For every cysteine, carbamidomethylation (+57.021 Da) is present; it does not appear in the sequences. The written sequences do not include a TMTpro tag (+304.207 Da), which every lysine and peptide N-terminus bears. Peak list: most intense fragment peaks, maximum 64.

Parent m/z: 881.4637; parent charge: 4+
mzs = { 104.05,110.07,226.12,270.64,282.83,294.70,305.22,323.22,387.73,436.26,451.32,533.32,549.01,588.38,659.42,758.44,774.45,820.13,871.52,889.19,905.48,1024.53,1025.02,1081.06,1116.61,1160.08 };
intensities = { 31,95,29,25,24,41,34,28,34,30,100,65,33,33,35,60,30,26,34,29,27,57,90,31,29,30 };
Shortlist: {"VEPQLAEDQPVHGDLDLVMNLMDAHK": "good, 90%"}
Chemical formula: C141[13C]14H250N36[15N]4O48S2
Theoretical neutral mass: 3521.8144 Da
Intensity explained: 79%
Source protein: Microtubule-actin cross-linking factor 1, isoforms 6/7 (Macf1, Q69ZZ9)
Neutral mass: 3521.826 Da
Order not shown by the fragments: V1-E2, P3-Q4, A6-D16, V18-L21
Annotated peaks: imm M (104.05), imm H (110.07), internal PQ (226.12), y(2)^2+ (294.70), intact tag (305.22), y(4)^2+ (387.73), y(1) (451.32), b(2) (533.32), y(2) (588.38), y(3) (659.42), b(4) (758.44), y(4) (774.45), b(5) (871.52), y(5) (905.48), b(16)^2+ (1024.53), b(16)^2+ isotope (1025.02), b(17)^2+ (1081.06), y(18)-H2O^2+ (1160.08)

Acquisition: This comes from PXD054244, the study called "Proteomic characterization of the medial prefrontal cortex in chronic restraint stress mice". The biological material was derived from Mus musculus. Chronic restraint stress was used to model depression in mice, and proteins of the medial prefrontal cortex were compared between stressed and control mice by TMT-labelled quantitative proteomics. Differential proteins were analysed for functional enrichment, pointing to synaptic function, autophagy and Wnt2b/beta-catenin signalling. The sample: material: medial prefrontal cortex. The peptides result from digestion with trypsin. Acquisition was done on Orbitrap Fusion Lumos.